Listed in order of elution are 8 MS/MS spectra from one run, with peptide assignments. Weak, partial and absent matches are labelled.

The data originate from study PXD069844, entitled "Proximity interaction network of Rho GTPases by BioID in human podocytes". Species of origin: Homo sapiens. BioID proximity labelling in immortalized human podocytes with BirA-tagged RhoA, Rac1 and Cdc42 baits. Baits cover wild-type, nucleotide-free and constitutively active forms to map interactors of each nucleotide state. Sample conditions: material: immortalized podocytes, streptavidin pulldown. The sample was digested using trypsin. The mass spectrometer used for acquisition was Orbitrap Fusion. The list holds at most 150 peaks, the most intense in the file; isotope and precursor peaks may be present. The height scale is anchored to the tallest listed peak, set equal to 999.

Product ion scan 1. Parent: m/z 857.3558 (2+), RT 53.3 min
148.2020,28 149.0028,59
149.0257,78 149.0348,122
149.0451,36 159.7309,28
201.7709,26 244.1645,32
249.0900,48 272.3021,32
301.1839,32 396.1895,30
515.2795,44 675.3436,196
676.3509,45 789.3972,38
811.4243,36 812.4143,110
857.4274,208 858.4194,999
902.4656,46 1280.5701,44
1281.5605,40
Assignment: M(+15.99)TGESEC(+58.01)LNPSTQSR
Posterior probability: 90%
Other possibilities: none
Peak labels:
249.0900 → b2
675.3436 → y6
676.3509 → y6 iso1
789.3972 → y7
902.4656 → y8

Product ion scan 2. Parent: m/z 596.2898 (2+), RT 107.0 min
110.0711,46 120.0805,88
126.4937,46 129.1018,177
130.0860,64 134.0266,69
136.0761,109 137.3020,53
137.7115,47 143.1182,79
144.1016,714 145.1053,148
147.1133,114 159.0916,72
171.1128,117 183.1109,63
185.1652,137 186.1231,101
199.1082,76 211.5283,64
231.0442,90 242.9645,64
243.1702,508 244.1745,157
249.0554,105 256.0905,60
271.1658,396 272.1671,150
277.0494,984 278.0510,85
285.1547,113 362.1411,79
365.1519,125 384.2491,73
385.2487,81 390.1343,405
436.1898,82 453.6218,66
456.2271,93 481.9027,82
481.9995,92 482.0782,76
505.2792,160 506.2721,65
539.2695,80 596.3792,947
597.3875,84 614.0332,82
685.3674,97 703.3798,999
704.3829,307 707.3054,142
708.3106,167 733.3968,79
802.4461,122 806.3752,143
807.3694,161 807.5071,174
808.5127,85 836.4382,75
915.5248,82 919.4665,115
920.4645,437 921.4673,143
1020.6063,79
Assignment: C(+58.01)DLVPTWATK
Posterior probability: 99%
Other possibilities: none
Peak labels:
129.1018 → y1-H2O
130.0860 → y1-NH3
134.0266 → a1
147.1133 → y1
159.0916 → immonium W
249.0554 → a2
277.0494 → b2
278.0510 → b2 iso1
362.1411 → a3
390.1343 → b3
456.2271 → internal PTWA
505.2792 → y4
685.3674 → y6-H2O
703.3798 → y6
704.3829 → y6 iso1
802.4461 → y7
915.5248 → y8

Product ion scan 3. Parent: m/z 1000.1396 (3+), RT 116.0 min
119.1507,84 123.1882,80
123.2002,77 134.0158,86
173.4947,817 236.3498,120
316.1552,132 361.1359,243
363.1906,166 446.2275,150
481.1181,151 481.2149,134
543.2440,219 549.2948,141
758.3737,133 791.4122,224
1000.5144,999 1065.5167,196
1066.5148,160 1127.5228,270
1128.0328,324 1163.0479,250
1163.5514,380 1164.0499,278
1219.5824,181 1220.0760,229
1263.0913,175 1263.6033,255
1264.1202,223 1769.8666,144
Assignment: ASSDLSIASSEEDKLSQNAC(+58.01)ILESVSEK
Posterior probability: 90%
Other possibilities: none
Peak labels:
361.1359 → b4
363.1906 → y3
543.2440 → b6-H2O
549.2948 → y5
758.3737 → b15-H2O++
791.4122 → y7
1065.5167 → y9
1066.5148 → y9 iso1
1127.5228 → y20++
1128.0328 → y20++ iso1
1163.0479 → y21++
1163.5514 → y21++ iso1
1164.0499 → y21++ iso2
1219.5824 → y22++
1220.0760 → y22++ iso1
1263.0913 → y23++
1263.6033 → y23++ iso1

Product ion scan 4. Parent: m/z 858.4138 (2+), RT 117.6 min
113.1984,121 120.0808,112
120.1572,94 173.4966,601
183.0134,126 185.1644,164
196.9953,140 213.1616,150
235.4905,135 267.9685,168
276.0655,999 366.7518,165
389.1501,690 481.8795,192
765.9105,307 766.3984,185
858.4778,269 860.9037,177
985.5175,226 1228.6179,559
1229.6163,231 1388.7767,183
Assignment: C(+58.01)NLVPTDEITVYYK
Posterior probability: 60%
Other possibilities: none
Peak labels:
185.1644 → internal LV-CO
213.1616 → internal LV
276.0655 → b2
389.1501 → b3
1228.6179 → y10
1229.6163 → y10 iso1

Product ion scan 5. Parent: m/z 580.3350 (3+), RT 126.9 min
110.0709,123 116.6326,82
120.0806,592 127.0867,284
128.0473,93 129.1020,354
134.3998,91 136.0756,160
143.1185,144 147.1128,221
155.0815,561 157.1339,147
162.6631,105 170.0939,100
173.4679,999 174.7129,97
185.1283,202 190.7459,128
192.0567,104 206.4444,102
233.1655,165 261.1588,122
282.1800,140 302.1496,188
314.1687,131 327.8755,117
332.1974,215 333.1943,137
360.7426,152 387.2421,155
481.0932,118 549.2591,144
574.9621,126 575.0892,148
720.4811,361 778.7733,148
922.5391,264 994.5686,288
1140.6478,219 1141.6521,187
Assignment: GPFIAIFASDPHIIIK
Posterior probability: 90%
Other possibilities: none
Peak labels:
110.0709 → immonium H
120.0806 → immonium F
127.0867 → a2
129.1020 → y1-H2O
147.1128 → y1
155.0815 → b2
302.1496 → b3
332.1974 → internal FIA
360.7426 → y6++
720.4811 → y6
922.5391 → y8
1140.6478 → y10
1141.6521 → y10 iso1

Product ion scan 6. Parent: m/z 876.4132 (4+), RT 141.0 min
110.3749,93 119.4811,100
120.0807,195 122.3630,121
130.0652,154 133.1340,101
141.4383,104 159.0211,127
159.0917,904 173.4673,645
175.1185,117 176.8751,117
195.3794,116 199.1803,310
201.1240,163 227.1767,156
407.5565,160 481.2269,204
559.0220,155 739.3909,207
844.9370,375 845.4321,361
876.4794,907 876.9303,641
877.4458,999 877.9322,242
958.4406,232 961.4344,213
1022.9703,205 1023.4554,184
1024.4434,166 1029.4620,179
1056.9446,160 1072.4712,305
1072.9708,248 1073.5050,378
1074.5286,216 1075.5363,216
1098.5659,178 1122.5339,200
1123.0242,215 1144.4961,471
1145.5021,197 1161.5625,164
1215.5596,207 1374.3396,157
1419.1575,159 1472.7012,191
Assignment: LITETNC(+58.01)QLWVVEEQSVSQIDGDFEDYKR
Posterior probability: 90%
Other possibilities: none
Peak labels:
120.0807 → immonium F
159.0917 → immonium W
175.1185 → y1
199.1803 → a2
227.1767 → b2
958.4406 → y16++
961.4344 → b8
1022.9703 → y17++
1029.4620 → y8
1072.4712 → y18++
1072.9708 → y18++ iso1
1074.5286 → b9
1075.5363 → b9 iso1
1144.4961 → y9
1145.5021 → y9 iso1
1472.7012 → y12

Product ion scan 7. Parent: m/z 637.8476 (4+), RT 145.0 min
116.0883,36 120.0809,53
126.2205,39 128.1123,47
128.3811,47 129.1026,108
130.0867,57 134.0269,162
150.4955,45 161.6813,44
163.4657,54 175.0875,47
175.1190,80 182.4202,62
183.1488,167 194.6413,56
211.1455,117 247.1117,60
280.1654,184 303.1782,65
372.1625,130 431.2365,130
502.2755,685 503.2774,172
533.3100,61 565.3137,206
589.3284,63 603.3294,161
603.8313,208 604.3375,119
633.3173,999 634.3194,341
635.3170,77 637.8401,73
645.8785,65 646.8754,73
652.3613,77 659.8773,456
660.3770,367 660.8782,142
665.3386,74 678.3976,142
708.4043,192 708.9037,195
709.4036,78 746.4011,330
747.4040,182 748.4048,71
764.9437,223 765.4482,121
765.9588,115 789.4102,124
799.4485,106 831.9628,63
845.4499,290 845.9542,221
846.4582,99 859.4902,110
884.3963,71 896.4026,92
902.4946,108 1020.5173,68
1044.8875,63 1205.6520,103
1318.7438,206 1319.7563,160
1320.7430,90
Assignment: LKDALLDHDLALPLC(+58.01)LLMAQQR
Posterior probability: 99%
Other possibilities: none
Peak labels:
175.1190 → y1
183.1488 → internal LP-CO
211.1455 → internal LP
303.1782 → y2
372.1625 → internal PLC(+58.01)
431.2365 → y3
502.2755 → y4
503.2774 → y4 iso1
603.3294 → b11++
603.8313 → b11++ iso1
604.3375 → b11++ iso2
633.3173 → y5
634.3194 → y5 iso1
635.3170 → y5 iso2
659.8773 → b12++
660.3770 → b12++ iso1
660.8782 → b12++ iso2
708.4043 → b13++
708.9037 → b13++ iso1
709.4036 → b13++ iso2
746.4011 → y6
747.4040 → y6 iso1
748.4048 → y6 iso2
764.9437 → b14++
765.4482 → b14++ iso1
845.4499 → b15++
845.9542 → b15++ iso1
846.4582 → b15++ iso2
859.4902 → y7
1020.5173 → y8
1205.6520 → b11
1318.7438 → b12
1319.7563 → b12 iso1

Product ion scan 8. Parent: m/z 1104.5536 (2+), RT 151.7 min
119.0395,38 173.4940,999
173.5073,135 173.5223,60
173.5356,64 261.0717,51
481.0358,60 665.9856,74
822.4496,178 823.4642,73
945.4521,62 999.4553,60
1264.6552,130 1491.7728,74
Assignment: LSC(+58.01)QNLGAVLDDVPVQGFFK
Posterior probability: 60%
Other possibilities: none
Peak labels:
822.4496 → y7
1264.6552 → y11
1491.7728 → y14